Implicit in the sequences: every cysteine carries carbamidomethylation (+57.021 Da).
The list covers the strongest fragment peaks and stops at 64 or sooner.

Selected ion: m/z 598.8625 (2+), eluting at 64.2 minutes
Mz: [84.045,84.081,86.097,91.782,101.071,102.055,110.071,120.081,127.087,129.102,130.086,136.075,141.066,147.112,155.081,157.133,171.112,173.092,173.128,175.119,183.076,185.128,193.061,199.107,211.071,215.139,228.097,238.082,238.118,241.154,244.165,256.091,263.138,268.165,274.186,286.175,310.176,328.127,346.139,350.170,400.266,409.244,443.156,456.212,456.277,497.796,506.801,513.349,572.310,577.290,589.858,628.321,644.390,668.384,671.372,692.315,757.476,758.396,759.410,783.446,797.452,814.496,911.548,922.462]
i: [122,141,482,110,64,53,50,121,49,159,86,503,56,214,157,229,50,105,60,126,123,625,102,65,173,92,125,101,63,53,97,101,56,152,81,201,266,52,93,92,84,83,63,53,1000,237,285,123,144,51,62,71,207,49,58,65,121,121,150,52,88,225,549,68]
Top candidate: LATPGLMIRPK (0.99)
Calculated mass: 1195.7111 Da; Share of listed intensity explained: 60%; Backbone bonds with an ion: 9 of 10; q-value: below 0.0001; From protein: Sodium/potassium-transporting ATPase subunit beta-2 (Atp1b2, P14231); Residues: 77-87; Taxon: Mus musculus; Observed mass: 1195.710 Da; Order not fixed by the main ion series: L1-A2
Assigned peaks:
147.11 y1
244.17 y2
400.27 y3
513.35 y4
644.39 y5
757.48 y6
814.50 y7
911.55 y8
456.28 y8^2
506.80 y9^2
185.13 b2
286.18 b3
797.45 b8
129.10 y1-H2O
130.09 y1-NH3
497.80 y9-H2O^2
268.17 b3-H2O
157.13 a2
589.86 precursor-H2O^2
127.09 internal-PG-CO
155.08 internal-PG
171.11 internal-GL
173.09 internal-AT
199.11 internal-TP
84.08 Imm-K-NH3
86.10 Imm-L/I

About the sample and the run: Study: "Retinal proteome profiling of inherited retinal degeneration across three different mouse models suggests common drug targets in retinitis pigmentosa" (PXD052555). Sampled organism(s): Mus musculus. Recorded for this sample: material: retina; genotype: wild type; health: healthy; time: postnatal day 38; setting: dark rearing to postnatal day 28, then cyclic light rearing for 9 days; sex: female. Digestion was done with trypsin. Precursors were fragmented using HCD; instrument: Q Exactive.